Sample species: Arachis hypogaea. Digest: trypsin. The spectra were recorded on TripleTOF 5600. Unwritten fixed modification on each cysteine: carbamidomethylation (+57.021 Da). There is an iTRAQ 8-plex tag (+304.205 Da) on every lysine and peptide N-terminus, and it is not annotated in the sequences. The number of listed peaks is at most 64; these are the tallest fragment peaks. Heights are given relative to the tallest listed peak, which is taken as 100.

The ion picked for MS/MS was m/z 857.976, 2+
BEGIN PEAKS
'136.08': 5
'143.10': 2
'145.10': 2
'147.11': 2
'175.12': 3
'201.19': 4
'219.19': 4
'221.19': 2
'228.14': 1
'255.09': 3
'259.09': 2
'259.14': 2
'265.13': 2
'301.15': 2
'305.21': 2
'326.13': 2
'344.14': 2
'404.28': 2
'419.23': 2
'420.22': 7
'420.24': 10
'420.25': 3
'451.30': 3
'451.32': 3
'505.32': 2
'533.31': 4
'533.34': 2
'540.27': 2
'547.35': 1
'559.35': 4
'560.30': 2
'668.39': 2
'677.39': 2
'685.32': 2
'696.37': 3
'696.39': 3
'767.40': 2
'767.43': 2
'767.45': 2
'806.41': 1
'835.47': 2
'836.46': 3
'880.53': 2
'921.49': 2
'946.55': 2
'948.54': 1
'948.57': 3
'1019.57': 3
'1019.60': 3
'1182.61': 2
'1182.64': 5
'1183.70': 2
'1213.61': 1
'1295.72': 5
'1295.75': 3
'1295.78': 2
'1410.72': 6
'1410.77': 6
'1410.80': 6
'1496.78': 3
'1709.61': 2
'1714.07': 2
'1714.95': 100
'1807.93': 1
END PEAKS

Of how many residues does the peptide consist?
It has 12 residues.

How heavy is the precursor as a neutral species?
That works out to 1713.937 Da: (m/z − 1.00728) × 2.

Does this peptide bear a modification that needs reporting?
No, nothing to report.

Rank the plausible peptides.
DLYAIFEGLITR
Confidence: 99%
Alternatives: -

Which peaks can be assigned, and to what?
136.08 = imm. Y | 175.12 = y1 | 259.14 = y2-NH3 | 305.21 = tag ion | 420.24 = b1 | 505.32 = a2 | 559.35 = y5 | 668.39 = a3 | 696.39 = b3 | 767.43 = b4 | 835.47 = y7 | 948.54 = y8 | 1019.60 = y9 | 1182.64 = y10 | 1295.75 = y11

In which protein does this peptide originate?
At4g15545-like C-terminal domain-containing protein (Ahy_B01g055786, A0A445AX64), residues 331 to 342; number of other genes with the same peptide: 1.

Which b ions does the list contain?
b1, b3 and b4.